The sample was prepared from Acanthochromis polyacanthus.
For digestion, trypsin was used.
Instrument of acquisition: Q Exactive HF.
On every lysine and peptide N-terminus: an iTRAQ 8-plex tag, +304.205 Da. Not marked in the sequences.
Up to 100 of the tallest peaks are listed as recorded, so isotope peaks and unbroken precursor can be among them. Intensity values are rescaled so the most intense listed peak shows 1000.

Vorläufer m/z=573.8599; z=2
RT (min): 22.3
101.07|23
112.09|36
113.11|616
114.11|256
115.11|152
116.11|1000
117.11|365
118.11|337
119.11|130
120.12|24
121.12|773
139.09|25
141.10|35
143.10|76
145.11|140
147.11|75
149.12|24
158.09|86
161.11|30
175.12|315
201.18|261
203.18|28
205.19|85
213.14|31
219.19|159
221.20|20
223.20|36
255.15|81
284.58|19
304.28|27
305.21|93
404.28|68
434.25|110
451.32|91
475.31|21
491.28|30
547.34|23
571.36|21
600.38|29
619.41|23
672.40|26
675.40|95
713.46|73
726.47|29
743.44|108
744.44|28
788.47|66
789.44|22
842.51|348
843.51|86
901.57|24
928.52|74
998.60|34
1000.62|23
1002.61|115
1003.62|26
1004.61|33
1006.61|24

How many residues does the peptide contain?
The peptide has 7 residues.

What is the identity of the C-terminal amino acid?
R (arginine).

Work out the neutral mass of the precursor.
1145.705 Da = 2 × (m/z − 1.00728).

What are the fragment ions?
175.12 [y1] | 600.38 [y5] | 713.46 [y6] | 434.25 [b1] | 547.34 [b2] | 675.40 [b3] | 788.47 [b4] | 901.57 [b5] | 158.09 [y1-NH3] | 101.07 [Q immonium] | 112.09 [R-NH3 immonium] | 305.21 [intact tag] | 113.11 [tag reporter] | 114.11 [tag reporter] | 115.11 [tag reporter] | 116.11 [tag reporter] | 117.11 [tag reporter] | 118.11 [tag reporter] | 119.11 [tag reporter] | 120.12 [tag reporter] | 121.12 [tag reporter]

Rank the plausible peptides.
EIQILAR (near certain, 99%)

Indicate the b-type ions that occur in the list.
b1, b2, b3, b4 and b5.

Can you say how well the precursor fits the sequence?
The theoretical m/z is 573.8610, which gives an error of -2.0 ppm.

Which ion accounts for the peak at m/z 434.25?
The ion observed at m/z 434.25 is b1. It represents the first residue (E), charge 1+.

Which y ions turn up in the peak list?
y1, y5 and y6.